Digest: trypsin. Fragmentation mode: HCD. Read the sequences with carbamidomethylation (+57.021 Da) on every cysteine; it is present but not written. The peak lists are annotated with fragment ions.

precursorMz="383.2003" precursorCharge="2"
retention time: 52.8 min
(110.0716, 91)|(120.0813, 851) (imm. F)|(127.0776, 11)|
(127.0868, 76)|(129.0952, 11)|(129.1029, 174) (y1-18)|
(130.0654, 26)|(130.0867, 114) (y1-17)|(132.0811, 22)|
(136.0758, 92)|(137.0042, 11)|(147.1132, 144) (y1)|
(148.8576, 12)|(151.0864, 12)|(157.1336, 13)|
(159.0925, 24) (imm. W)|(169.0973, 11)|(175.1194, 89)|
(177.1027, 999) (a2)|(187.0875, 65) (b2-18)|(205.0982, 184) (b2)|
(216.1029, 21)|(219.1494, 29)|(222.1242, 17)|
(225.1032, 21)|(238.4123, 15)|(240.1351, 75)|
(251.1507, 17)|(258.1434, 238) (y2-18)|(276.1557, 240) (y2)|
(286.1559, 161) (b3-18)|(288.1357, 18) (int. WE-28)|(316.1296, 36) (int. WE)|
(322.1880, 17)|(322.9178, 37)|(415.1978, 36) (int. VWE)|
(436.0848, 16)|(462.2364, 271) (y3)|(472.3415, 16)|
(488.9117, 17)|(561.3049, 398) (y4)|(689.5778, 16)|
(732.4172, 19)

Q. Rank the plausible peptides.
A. GFVWEK - 90%